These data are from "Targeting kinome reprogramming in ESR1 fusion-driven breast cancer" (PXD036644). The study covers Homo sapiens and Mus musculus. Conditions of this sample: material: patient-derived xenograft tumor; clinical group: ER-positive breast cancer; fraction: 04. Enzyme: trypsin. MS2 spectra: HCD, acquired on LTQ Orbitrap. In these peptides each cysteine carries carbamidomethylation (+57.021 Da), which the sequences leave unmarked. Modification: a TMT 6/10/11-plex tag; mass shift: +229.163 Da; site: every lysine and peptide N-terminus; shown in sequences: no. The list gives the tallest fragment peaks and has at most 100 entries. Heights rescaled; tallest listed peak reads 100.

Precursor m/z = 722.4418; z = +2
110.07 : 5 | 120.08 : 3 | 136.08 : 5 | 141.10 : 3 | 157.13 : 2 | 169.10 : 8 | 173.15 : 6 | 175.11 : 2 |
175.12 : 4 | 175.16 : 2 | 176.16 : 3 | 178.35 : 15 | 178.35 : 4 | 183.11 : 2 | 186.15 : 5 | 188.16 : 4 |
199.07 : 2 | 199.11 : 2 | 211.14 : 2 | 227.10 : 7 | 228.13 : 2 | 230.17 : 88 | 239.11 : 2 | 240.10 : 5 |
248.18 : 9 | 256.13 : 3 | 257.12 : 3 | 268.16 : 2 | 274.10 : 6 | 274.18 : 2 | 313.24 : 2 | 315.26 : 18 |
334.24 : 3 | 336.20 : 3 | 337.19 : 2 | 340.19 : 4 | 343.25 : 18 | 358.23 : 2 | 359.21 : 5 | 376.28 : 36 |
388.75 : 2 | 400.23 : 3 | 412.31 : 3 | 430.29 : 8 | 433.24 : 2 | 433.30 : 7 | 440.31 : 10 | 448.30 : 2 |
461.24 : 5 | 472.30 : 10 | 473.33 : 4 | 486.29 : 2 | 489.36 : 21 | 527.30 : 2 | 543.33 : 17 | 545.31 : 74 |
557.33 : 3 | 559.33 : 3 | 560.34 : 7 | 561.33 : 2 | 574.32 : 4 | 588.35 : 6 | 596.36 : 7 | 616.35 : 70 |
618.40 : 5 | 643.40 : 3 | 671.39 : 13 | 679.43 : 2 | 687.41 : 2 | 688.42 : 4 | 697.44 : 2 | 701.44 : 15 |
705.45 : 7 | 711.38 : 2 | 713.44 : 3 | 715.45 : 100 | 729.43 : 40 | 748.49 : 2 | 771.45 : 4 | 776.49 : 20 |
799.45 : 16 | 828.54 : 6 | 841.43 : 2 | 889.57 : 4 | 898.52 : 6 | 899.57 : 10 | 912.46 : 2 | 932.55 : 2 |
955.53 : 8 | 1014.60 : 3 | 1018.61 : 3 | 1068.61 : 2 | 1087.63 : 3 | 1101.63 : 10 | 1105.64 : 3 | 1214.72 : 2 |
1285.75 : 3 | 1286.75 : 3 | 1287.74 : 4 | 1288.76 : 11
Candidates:
  ISDAIPELK	0.99
Formula: C60[13C]8H116N12[15N]2O19 | Precursor mass error: -4.1 ppm | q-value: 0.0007 | Specificity: one end was not made by the enzyme | Residues the ladder does not order: none
Peak labels:
m/z 376.28: y1
m/z 489.36: y2
m/z 618.40: y3
m/z 715.45: y4
m/z 358.23: y4++
m/z 828.54: y5
m/z 899.57: y6
m/z 1014.60: y7
m/z 1101.63: y8
m/z 343.25: b1
m/z 430.29: b2
m/z 545.31: b3
m/z 616.35: b4
m/z 729.43: b5
m/z 955.53: b7
m/z 1068.61: b8
m/z 697.44: y4-H2O
m/z 527.30: b3-H2O
m/z 315.26: a1
m/z 588.35: a4
m/z 701.44: a5
m/z 713.44: p-H2O++
m/z 199.11: internal PE-CO
m/z 211.14: internal IP
m/z 227.10: internal PE
m/z 274.10: internal SDA
m/z 340.19: internal IPE
m/z 230.17: tag ion